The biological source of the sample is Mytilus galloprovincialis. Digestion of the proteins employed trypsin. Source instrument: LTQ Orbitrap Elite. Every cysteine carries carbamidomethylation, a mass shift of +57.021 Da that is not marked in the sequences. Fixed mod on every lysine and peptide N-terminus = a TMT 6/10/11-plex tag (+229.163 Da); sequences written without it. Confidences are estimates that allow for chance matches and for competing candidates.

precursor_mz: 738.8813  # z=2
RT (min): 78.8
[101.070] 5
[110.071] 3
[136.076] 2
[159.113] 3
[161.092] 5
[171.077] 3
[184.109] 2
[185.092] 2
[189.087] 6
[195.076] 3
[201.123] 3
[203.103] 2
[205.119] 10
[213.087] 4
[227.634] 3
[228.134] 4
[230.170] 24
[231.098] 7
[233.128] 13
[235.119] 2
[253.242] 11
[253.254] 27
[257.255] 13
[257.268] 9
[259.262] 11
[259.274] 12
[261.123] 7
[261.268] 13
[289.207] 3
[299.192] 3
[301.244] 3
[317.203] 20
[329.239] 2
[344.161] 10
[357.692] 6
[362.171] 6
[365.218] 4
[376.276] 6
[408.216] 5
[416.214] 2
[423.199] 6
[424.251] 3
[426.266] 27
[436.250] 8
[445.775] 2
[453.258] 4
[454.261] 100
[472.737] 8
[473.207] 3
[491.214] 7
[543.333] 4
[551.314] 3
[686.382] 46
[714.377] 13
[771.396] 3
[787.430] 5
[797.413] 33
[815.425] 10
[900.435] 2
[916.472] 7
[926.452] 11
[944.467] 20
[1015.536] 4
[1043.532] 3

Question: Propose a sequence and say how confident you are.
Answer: SHPYTEVQTSV
Conf.: 0.99
Close rivals: none

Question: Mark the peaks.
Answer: [(205.119, "y2"), (926.452, "y8"), (317.203, "b1"), (454.261, "b2"), (551.314, "b3"), (714.377, "b4"), (815.425, "b5"), (408.216, "b5^2"), (944.467, "b6"), (472.737, "b6^2"), (1043.532, "b7"), (416.214, "y4-18"), (436.250, "b2-18"), (797.413, "b5-18"), (289.207, "a1"), (426.266, "a2"), (686.382, "a4"), (787.430, "a5"), (916.472, "a6"), (1015.536, "a7"), (161.092, "int(TS-28)"), (171.077, "int(TS-18)"), (189.087, "int(TS)"), (203.103, "int(TE-28)"), (213.087, "int(TE-18)"), (228.134, "int(VQ)"), (231.098, "int(TE)"), (233.128, "int(PY-28)"), (235.119, "int(HP)"), (261.123, "int(PY)"), (344.161, "int(PYT-18)"), (362.171, "int(PYT)"), (491.214, "int(PYTE)"), (101.070, "Imm-Q"), (110.071, "Imm-H"), (136.076, "Imm-Y"), (230.170, "tag ion")]

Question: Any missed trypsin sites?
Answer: None.

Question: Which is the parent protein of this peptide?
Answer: TMEM248/TMEM219 domain-containing protein (MGAL_10B044083, A0A8B6EKJ1), residues 311 to 321.